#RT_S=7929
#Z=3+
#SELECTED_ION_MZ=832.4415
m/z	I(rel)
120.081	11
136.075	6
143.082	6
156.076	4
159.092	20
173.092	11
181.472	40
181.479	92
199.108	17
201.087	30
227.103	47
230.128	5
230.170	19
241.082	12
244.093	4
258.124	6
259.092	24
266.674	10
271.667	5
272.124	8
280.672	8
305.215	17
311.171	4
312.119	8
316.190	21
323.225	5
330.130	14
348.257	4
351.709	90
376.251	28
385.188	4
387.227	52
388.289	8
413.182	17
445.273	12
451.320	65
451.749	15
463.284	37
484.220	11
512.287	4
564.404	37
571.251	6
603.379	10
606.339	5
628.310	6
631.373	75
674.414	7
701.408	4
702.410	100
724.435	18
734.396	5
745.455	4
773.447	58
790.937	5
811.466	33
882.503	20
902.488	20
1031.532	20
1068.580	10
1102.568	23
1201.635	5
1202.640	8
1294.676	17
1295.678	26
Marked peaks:
702.410: b5
631.373: b4
451.320: y1
773.447: b6
227.103: internal PE
564.404: y2
463.284: b2
811.466: y4
201.087: internal AE
376.251: b1
1295.678: y8 isotope
259.092: internal EE
1102.568: b9
882.503: y5
902.488: b7
1031.532: b8
159.092: W immonium
724.435: y3
199.108: internal PE-CO
305.215: intact tag
413.182: internal PEW
1294.676: y8
330.130: internal AEE
241.082: internal EE-H2O
445.273: b2-H2O
484.220: internal PEWA
173.092: internal AE-CO
603.379: a4
1068.580: y6
312.119: internal AEE-H2O
272.124: internal AAE
674.414: a5
571.251: internal PEWAS
143.082: internal AA
258.124: internal WA
1201.635: b10
230.128: internal WA-CO
311.171: internal PAAA
348.257: a1
745.455: a6
Ranked matches:
1. (tmtpro)-ASPAAAEEAVPEWASC(cam)LK(tmtpro) (confidence 99%)
Mods: a TMTpro tag on the N-terminus, carbamidomethylation on C16 and a TMTpro tag on K18; Formula: C98[13C]14H177N23[15N]4O34S; Precursor mass error: +0.1 ppm; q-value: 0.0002; Organism: Mus musculus; Residues the ladder does not order: P3-A4, P11-E12

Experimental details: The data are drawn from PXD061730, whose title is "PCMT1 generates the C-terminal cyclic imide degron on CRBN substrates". The study's record names Homo sapiens and Mus musculus. Sample conditions: run type: fraction series; material: hippocampus; tmt channels: wild type and Crbn knockout mice (4 each); fraction: 4. Digestion protease: trypsin. The spectra come from Orbitrap Eclipse, and fragmentation was by HCD.